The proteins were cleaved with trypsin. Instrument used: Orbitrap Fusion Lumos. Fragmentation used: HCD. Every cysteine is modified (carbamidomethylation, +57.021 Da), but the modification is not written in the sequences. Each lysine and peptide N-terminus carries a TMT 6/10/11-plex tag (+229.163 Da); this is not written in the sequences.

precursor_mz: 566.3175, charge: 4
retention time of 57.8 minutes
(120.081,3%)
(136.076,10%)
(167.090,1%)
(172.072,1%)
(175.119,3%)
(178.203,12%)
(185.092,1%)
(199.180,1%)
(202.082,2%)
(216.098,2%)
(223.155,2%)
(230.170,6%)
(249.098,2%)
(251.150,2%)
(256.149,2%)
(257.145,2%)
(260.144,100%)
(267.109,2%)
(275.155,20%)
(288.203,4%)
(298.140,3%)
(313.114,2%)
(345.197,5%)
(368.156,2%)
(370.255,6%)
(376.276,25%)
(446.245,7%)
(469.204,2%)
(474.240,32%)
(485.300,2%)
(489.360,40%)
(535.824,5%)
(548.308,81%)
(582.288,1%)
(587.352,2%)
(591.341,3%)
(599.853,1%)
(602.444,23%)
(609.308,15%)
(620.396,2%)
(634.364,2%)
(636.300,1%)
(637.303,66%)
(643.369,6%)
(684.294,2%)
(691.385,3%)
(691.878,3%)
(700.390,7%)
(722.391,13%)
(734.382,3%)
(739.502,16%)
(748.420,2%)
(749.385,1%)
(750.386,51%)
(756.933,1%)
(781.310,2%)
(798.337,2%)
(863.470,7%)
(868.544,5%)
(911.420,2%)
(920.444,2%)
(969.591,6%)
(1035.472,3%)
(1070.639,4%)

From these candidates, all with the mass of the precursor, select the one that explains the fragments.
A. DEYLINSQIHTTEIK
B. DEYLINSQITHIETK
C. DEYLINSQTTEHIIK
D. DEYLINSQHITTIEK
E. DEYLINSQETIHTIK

It's C: DEYLINSQTTEHIIK.

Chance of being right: 99%
Ions assigned:
ion	m/z
y1+	376.28
y2+	489.36
y3+	602.44
y4+	739.50
y4++	370.26
y5+	868.54
y6+	969.59
y6++	485.30
y7+	1070.64
y7++	535.82
y8++	599.85
y9++	643.37
y10++	700.39
y11++	756.93
b1+	345.20
b2+	474.24
b3+	637.30
b4+	750.39
b5+	863.47
y8-NH3++	591.34
y9-H2O++	634.36
y10-H2O++	691.39
y10-NH3++	691.88
y11-NH3++	748.42
a2+	446.25
a3+	609.31
a4+	722.39
int(NS)	202.08
int(SQ)	216.10
int(HI-CO)	223.16
int(EH-H2O)	249.10
int(HI)	251.15
int(EH)	267.11
int(TEH)	368.16
int(TTEH)	469.20
Imm-Y	136.08
intact tag	230.17